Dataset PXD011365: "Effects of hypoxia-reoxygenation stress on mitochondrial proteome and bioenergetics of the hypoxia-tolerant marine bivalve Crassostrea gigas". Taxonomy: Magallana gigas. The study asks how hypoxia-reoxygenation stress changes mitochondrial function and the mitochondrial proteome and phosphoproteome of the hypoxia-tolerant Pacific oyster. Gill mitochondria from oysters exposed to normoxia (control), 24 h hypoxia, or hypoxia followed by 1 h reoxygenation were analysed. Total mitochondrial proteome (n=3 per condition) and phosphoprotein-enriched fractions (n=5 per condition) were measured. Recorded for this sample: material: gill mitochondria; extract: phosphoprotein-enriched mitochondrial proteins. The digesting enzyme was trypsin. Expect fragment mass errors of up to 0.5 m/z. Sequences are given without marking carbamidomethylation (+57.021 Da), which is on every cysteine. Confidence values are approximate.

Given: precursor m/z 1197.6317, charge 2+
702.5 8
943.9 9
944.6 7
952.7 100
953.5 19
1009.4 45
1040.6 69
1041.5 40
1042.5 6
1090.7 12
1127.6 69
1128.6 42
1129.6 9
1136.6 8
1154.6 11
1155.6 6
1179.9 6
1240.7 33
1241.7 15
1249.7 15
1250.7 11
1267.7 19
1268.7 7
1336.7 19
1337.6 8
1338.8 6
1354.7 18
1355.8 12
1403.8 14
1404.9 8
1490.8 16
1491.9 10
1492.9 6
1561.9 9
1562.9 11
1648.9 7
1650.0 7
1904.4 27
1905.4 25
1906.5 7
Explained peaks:
mz,ion
1040.6,y9
1127.6,y10 +S
1240.7,y11 +I
1403.8,y12 +Y
1490.8,y13 +S
1561.9,y14 +A
1648.9,y15 +S
952.7,y18 2+ +PGT
1009.4,y19 2+ +L
1090.7,y20 2+ +Y
1154.6,b11
1267.7,b12 +I
1354.7,b13 +S
1136.6,b11-H2O
1249.7,b12-H2O
1336.7,b13-H2O
702.5,y6 or y12 2+
1041.5,y9 iso1
1128.6,y10 iso1
1155.6,b11 iso1
1241.7,y11 iso1
1250.7,b12-H2O iso1
1268.7,b12 iso1
1337.6,b13-H2O iso1
1355.8,b13 iso1
1404.9,y12 iso1
1491.9,y13 iso1
1650.0,y15 iso1
Best candidate: TIYLPGTSASYISPQINQIAEK
Certainty: 50%
Alternatives: TIYLPGTSASYLSPQINQIAEK, 50%
The sequence fits with Ile and with Leu.
Neutral mass: 2393.249 Da